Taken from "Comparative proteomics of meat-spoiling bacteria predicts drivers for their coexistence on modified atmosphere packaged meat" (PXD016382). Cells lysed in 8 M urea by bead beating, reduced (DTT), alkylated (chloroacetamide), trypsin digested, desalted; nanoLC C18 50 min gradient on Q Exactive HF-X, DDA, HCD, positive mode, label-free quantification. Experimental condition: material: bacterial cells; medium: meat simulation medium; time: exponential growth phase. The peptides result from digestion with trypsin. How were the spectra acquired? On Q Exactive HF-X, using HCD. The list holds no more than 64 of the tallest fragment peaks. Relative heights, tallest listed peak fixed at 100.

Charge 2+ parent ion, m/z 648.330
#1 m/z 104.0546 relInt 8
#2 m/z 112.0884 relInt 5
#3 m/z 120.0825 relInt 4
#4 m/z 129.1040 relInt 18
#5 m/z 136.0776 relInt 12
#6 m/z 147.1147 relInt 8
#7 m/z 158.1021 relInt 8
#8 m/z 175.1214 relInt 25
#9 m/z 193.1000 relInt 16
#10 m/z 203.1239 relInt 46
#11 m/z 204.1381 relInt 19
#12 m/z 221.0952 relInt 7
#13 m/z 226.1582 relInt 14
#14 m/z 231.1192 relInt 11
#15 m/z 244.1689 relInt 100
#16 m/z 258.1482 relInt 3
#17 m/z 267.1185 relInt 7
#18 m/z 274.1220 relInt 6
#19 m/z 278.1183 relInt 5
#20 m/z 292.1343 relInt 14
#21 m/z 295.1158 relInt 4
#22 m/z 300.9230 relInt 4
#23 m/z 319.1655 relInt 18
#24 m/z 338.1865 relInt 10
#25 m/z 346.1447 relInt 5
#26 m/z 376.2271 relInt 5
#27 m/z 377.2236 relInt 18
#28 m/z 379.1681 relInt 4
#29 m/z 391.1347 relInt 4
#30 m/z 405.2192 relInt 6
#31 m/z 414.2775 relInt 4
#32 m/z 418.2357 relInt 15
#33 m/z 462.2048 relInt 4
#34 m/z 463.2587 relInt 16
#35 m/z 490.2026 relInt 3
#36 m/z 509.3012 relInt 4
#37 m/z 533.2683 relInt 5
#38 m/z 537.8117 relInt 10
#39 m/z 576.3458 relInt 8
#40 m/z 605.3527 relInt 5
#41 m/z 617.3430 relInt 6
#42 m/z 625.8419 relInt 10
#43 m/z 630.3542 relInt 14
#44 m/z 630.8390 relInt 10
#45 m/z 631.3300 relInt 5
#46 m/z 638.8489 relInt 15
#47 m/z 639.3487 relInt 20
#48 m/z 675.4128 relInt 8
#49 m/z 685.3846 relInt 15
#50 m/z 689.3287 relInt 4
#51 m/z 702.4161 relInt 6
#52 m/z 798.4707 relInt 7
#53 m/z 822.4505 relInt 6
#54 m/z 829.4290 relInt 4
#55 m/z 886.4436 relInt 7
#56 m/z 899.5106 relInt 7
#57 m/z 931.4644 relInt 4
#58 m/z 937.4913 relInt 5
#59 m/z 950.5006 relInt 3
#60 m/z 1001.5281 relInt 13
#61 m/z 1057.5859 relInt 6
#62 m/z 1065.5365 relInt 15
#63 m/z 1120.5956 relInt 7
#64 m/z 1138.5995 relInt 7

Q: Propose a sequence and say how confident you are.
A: MVDQM[Oxidation]VLSTQK - 0.99

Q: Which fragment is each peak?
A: [(147.1147, "y1"), (376.2271, "y3"), (463.2587, "y4"), (576.3458, "y5"), (675.4128, "y6"), (822.4505, "y7"), (950.5006, "y8"), (1065.5365, "y9"), (533.2683, "y9++"), (231.1192, "b2"), (346.1447, "b3"), (129.1040, "y1-H2O"), (258.1482, "y2-NH3"), (203.1239, "a2"), (391.1347, "internal-DQM[Oxidation]"), (490.2026, "internal-VDQM[Oxidation]"), (104.0546, "imm. M")]

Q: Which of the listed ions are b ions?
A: b2 and b3.